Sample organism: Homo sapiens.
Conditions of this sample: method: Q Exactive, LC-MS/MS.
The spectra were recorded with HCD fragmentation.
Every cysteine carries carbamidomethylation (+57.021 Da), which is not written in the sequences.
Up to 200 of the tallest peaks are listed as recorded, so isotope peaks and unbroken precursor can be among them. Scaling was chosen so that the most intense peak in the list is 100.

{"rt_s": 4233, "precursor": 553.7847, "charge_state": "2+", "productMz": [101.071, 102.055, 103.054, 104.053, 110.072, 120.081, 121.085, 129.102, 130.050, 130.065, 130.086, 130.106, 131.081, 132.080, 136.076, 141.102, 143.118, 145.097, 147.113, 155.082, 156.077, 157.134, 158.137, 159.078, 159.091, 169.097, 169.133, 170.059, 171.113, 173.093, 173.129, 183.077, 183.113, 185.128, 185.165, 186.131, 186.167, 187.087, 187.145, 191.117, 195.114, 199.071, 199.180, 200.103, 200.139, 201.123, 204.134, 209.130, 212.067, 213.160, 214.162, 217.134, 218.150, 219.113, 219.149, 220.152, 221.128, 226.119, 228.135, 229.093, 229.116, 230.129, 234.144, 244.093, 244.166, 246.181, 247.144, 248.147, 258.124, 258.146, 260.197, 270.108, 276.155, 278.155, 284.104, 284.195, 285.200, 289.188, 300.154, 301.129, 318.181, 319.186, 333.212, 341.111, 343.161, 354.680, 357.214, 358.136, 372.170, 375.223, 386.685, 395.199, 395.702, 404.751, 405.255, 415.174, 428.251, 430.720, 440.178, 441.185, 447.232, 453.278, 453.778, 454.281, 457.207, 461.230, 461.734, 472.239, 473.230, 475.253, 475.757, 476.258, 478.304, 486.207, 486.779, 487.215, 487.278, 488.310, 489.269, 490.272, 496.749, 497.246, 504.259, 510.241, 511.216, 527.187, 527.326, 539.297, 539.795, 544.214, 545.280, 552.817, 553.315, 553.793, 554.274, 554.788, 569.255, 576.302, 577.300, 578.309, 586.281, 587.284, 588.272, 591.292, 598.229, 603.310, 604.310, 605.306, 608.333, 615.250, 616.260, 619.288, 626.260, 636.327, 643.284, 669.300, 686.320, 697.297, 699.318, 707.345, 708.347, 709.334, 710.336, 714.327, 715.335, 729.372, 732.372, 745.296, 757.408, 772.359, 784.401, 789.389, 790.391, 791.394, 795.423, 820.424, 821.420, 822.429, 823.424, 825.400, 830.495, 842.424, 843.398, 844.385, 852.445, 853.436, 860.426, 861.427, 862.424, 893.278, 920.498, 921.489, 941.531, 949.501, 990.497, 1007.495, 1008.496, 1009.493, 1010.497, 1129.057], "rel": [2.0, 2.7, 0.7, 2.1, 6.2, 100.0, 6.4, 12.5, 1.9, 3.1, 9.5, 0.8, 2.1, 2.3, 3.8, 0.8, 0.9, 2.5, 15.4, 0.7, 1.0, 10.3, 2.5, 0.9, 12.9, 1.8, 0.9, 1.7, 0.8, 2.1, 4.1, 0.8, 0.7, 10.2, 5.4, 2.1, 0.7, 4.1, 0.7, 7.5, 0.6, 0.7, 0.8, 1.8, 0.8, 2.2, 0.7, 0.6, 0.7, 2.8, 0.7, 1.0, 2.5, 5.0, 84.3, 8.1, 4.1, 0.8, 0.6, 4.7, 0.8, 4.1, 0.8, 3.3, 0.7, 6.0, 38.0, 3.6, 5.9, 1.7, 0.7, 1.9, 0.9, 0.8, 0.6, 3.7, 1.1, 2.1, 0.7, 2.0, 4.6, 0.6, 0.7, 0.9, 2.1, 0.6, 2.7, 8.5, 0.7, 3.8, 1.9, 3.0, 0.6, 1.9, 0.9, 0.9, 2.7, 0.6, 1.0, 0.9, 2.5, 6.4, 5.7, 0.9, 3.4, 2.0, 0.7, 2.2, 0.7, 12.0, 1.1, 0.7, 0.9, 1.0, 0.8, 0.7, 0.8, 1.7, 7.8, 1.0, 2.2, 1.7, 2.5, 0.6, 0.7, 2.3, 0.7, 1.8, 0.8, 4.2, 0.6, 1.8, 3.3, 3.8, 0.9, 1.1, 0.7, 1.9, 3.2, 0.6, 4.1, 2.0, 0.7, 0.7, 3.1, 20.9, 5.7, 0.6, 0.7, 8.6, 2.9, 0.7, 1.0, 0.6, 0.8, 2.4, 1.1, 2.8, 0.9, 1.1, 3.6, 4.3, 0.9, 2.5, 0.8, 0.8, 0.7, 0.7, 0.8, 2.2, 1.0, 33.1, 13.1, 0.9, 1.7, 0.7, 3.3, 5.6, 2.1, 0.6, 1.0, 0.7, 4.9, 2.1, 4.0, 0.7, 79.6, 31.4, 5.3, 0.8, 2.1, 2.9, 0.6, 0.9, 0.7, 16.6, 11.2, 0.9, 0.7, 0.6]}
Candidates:
  VFAWNNEVK (99%)
Modifications: none
Matched intensity: 70%
Backbone bonds with an ion: 8 of 8
Precursor neutral mass: 1105.555 Da
Order taken from the database: none
Matched peaks: 147.113 -> y1; 246.181 -> y2; 375.223 -> y3; 489.269 -> y4; 603.310 -> y5; 789.389 -> y6; 395.199 -> y6^2; 860.426 -> y7; 430.720 -> y7^2; 1007.495 -> y8; 247.144 -> b2; 318.181 -> b3; 504.259 -> b4; 129.102 -> y1-H2O; 130.086 -> y1-NH3; 357.214 -> y3-H2O; 472.239 -> y4-NH3; 586.281 -> y5-NH3; 772.359 -> y6-NH3; 386.685 -> y6-NH3^2; 843.398 -> y7-NH3; 219.149 -> a2; 191.117 -> internal FA-CO; 219.113 -> internal FA; 229.093 -> internal NN; 230.129 -> internal AW-CO; 244.093 -> internal NE; 258.124 -> internal AW; 301.129 -> internal WN; 343.161 -> internal NEV; 358.136 -> internal NNE; 372.170 -> internal AWN; 415.174 -> internal WNN; 457.207 -> internal NNEV; 486.207 -> internal AWNN; 544.214 -> internal WNNE; 102.055 -> imm(E); 120.081 -> imm(F); 159.091 -> imm(W); 121.085 -> imm(F) 13C; 220.152 -> a2 13C; 248.147 -> b2 13C; 319.186 -> b3 13C; 395.702 -> y6^2 13C; 490.272 -> y4 13C; 587.284 -> y5-NH3 13C; 604.310 -> y5 13C; 790.391 -> y6 13C; 791.394 -> y6 13C2; 861.427 -> y7 13C; 862.424 -> y7 13C2; 1008.496 -> y8 13C; 1009.493 -> y8 13C2; 1010.497 -> y8 13C3
Apparently also in the isolation window: ALVLMTADAAK (2+), giving 185.128 -> b2; 218.150 -> y2; 284.195 -> b3; 289.188 -> y3; 475.253 -> y5; 576.302 -> y6; 820.424 -> y8